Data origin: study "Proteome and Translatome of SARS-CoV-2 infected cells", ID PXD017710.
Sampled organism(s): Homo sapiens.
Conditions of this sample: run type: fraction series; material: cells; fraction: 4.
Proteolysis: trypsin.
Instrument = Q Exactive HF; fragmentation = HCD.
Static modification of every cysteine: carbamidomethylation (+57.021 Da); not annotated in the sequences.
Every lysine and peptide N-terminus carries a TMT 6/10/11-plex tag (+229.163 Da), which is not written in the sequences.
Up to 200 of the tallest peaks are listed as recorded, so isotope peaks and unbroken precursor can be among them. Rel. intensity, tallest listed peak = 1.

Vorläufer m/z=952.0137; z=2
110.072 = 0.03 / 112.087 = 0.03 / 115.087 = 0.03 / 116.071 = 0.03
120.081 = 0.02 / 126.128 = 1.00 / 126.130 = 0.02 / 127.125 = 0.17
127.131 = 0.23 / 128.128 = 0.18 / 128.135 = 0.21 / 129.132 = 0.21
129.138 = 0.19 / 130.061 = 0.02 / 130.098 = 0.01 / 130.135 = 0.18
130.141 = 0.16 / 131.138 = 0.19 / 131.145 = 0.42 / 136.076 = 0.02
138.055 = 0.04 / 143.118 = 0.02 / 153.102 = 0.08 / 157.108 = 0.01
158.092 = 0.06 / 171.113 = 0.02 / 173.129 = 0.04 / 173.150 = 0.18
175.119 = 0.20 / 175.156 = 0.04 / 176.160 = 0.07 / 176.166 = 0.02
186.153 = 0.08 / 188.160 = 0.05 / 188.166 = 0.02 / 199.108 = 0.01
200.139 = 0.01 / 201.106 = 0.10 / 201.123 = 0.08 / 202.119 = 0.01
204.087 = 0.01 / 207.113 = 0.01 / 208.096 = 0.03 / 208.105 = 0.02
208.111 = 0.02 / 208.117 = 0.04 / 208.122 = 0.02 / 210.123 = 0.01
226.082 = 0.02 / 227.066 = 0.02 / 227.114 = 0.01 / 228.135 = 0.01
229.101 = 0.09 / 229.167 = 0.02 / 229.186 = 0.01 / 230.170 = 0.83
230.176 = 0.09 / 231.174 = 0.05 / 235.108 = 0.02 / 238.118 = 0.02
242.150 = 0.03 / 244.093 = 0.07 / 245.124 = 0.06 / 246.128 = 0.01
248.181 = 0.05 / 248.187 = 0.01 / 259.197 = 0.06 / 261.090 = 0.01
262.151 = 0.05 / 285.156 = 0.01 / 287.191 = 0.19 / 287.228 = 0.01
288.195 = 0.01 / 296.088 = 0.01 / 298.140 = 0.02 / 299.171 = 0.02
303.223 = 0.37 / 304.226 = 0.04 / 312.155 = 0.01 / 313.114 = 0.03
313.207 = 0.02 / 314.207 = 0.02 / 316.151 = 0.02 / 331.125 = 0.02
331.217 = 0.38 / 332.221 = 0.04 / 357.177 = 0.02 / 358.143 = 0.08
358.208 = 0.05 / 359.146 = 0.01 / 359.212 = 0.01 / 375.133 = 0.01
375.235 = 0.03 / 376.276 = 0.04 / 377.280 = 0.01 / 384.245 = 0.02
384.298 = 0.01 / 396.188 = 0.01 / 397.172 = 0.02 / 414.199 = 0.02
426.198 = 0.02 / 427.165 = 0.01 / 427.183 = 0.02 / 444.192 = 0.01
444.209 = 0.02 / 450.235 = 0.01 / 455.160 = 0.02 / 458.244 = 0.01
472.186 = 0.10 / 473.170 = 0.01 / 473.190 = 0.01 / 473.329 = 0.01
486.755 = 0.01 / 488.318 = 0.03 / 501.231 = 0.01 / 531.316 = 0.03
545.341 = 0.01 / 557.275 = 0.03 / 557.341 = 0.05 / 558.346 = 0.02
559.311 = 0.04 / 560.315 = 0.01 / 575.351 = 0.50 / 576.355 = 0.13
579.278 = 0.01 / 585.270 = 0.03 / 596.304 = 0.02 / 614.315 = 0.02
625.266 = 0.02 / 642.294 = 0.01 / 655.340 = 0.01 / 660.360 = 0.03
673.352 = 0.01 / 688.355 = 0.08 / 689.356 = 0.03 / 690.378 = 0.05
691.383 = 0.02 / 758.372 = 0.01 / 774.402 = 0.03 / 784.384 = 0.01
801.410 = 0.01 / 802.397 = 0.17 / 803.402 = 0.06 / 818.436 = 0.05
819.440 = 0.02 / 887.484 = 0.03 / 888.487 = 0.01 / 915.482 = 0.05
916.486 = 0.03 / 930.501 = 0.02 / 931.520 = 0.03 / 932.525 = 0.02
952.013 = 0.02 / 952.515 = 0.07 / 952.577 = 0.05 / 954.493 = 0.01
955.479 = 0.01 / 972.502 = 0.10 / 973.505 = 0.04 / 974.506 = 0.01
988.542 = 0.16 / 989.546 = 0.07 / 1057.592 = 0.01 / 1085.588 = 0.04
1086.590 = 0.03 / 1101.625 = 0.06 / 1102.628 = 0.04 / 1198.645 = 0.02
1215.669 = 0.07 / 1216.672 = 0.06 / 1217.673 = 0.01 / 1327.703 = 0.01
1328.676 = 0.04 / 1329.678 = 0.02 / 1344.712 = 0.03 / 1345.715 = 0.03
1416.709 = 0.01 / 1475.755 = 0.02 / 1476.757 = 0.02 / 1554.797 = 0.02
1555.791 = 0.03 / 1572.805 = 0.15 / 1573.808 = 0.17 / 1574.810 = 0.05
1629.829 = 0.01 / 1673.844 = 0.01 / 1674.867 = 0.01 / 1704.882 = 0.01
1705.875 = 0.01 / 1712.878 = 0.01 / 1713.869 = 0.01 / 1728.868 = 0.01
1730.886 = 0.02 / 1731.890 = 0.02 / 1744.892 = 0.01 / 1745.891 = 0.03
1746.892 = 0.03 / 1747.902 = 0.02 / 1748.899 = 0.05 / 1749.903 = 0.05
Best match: TPMENIGLQDSLLSR
Reliability: confident, 99%
Also possible: none
Elemental formula: C78[13C]4H140N21[15N]O27S | Calculated monoisotopic mass: 1902.0084 Da | Precursor mass error: +2.4 ppm | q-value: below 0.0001 | Taxon: Homo sapiens | Precursor neutral mass: 1902.013 Da
Peaks accounted for:
175.119,y1
262.151,y2
375.235,y3
488.318,y4
575.351,y5
690.378,y6
818.436,y7
931.520,y8
988.542,y9
1101.625,y10
1215.669,y11
1344.712,y12
1475.755,y13
1572.805,y14
331.217,b1
559.311,b3
688.355,b4
802.397,b5
915.482,b6
972.502,b7
1085.588,b8
1328.676,b10
157.108,y1-H2O
158.092,y1-NH3
245.124,y2-NH3
358.208,y3-NH3
557.341,y5-H2O
673.352,y6-NH3
801.410,y7-NH3
1198.645,y11-NH3
1554.797,y14-H2O
1555.791,y14-NH3
784.384,b5-H2O
954.493,b7-H2O
955.479,b7-NH3
303.223,a1
531.316,a3
660.360,a4
774.402,a5
887.484,a6
1057.592,a8
952.013,precursor++
143.118,int(IG-CO)
171.113,int(IG)
173.129,int(SL-CO)
200.139,int(NI-CO)
201.106,int(PM-CO)
201.123,int(SL)
226.082,int(EN-H2O)
228.135,int(NI)
229.101,int(PM)
242.150,int(LQ)
244.093,int(EN)
261.090,int(ME)
285.156,int(NIG)
298.140,int(DSL-H2O)
299.171,int(GLQ)
313.114,int(QDS-H2O)
314.207,int(SLL)
316.151,int(DSL)
331.125,int(QDS)
357.177,int(ENI)
358.143,int(PME)
375.133,int(MEN)
414.199,int(ENIG)
444.209,int(LQDS)
472.186,int(PMEN)
585.270,int(PMENI)
642.294,int(PMENIG)
112.087,Imm-R-NH3
230.170,intact tag
126.128,tag reporter
126.130,tag reporter
127.125,tag reporter
127.131,tag reporter
128.128,tag reporter
128.135,tag reporter
129.132,tag reporter
129.138,tag reporter
130.135,tag reporter
130.141,tag reporter
131.138,tag reporter
131.145,tag reporter
231.174,intact tag isotope
246.128,y2-NH3 isotope
304.226,a1 isotope
332.221,b1 isotope
359.146,int(PME) isotope
359.212,y3-NH3 isotope
473.190,int(PMEN) isotope
558.346,y5-H2O isotope
560.315,b3 isotope
576.355,y5 isotope
689.356,b4 isotope
691.383,y6 isotope
803.402,b5 isotope
819.440,y7 isotope
888.487,a6 isotope
916.486,b6 isotope
932.525,y8 isotope
973.505,b7 isotope
974.506,b7 2nd isotope
989.546,y9 isotope
1086.590,b8 isotope
1102.628,y10 isotope
1216.672,y11 isotope
1217.673,y11 2nd isotope
1329.678,b10 isotope
1345.715,y12 isotope
1476.757,y13 isotope
1573.808,y14 isotope
1574.810,y14 2nd isotope